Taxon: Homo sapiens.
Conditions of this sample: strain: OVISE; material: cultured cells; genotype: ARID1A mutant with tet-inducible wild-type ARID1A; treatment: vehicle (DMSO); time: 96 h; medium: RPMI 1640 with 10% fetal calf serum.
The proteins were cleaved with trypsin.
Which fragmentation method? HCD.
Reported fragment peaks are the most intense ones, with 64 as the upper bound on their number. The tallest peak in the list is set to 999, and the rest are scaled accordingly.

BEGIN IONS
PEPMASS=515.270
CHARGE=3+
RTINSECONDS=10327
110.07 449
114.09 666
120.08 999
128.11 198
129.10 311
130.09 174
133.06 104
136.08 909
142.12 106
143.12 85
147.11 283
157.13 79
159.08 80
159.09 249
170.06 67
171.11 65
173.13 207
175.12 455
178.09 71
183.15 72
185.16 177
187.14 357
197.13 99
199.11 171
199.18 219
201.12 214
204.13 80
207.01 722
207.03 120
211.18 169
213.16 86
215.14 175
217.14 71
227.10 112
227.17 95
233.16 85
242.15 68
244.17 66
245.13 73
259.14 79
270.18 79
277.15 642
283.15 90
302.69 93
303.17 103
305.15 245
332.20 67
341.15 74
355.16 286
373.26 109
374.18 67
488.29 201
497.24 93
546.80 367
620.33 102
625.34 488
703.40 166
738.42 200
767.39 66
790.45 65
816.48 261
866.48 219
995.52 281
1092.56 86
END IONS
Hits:
#1 [Acetyl]-VYFPEQIHDVVR (99%)
Modifications: acetylation on the N-terminus | Formula: C72H106N18O20 | Calculated mass: 1542.7831 Da | Bonds covered: 9 of 11 | From protein: Neutral cholesterol ester hydrolase 1 (NCEH1, Q6PIU2) | Protein positions: 153-164 | Taxon: Homo sapiens | Neutral mass: 1542.788 Da
Marked peaks: imm. H at 110.07; a1 at 114.09; imm. F at 120.08; imm. Y at 136.08; y1 at 175.12; internal PE-CO at 199.11; internal FP-CO at 217.14; internal PE at 227.10; internal QI at 242.15; internal FP at 245.13; a2 at 277.15; b2 at 305.15; internal PEQ at 355.16; y3 at 373.26; y4 at 488.29; y9^2+ at 546.80; y10^2+ at 620.33; y5 at 625.34; y6 at 738.42; y7 at 866.48; y8 at 995.52; y9 at 1092.56